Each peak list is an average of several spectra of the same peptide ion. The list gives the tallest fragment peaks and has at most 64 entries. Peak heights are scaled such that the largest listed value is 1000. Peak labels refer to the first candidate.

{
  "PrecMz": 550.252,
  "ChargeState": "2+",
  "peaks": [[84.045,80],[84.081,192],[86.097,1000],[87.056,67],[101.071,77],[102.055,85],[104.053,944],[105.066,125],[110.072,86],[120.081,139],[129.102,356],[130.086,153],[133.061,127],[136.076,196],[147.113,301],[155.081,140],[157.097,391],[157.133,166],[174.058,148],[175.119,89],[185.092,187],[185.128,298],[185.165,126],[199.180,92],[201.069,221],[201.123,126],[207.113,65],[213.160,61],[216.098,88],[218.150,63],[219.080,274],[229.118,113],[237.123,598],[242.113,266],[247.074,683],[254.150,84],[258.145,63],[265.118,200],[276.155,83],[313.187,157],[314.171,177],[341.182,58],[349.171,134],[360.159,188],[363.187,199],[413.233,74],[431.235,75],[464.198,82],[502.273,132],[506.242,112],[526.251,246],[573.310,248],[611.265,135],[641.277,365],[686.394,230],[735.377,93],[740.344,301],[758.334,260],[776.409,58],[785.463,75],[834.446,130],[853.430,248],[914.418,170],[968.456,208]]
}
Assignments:
y1 147.11
y2 276.16
y3 363.19
y4 526.25
y5 641.28
y6 740.34
y7 853.43
y8 968.46
b2 247.07
b3 360.16
y1-H2O 129.10
y1-NH3 130.09
y2-H2O 258.15
a2 219.08
LV-CO internal 185.17
DL-CO internal 201.12
LV internal 213.16
DL internal 229.12
immonium E-H2O 84.05
immonium K-NH3 84.08
immonium L/I 86.10
immonium E 102.06
immonium M 104.05
immonium Y 136.08
Best hit: MDLVDYSEK - confident
Modifications: none
Theoretical neutral mass: 1098.4903 Da

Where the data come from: The analysed material came from Escherichia coli. Fragmentation = HCD.